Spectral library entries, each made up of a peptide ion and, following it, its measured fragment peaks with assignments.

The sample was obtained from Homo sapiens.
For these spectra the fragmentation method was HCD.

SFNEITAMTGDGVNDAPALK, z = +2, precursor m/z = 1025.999
120.0808 23 F immonium
129.1022 12 y1-H2O+
130.0865 5 y1-NH3+
141.1027 6 int. AP-CO
147.1128 17 y1+
159.0910 7
166.6739 6
169.0972 22 int. AP
175.1189 9
207.1125 38 a2+
214.0972 5
215.1392 7 int. IT
216.0976 17 int. NE-CO
226.0822 26 int. NE-H2O
235.1077 18 b2+
240.1344 6 int. APA
244.0928 58 int. NE
260.1971 21 y2+
262.1184 5 int. FN
282.1815 15 int. PAL
284.1238 6 int. DAP
301.1158 5 int. NDA
311.1720 4
312.1554 5
318.1443 4
325.6184 4
331.2346 7 y3+
339.1655 11 int. NEI-H2O
349.1512 22 b3+
353.2195 6 int. APAL
357.1770 13 int. NEI
373.1698 5
391.1609 10 int. FNE
412.1844 5
418.8340 4
428.2869 100 y4+
429.0895 5
443.1557 6
450.1980 10 a4+
460.1826 8 b4-H2O+
461.1683 8 b4-NH3+
478.1936 33 b4+
499.3247 40 y5+
504.2098 4
533.2434 5
546.2568 7
562.2389 4
611.2433 5
614.3475 11 y6+
632.2695 5
634.2468 4
652.3002 6
654.3248 9
657.2868 4
728.3974 16 y7+
733.3163 5
827.4509 4
884.4850 17 y9+
1033.4127 4
1056.5308 15 y11+
1157.5779 8 y12+
1288.6227 6 y13+
1553.6672 4
1953.3425 4
Estimated probability: 99%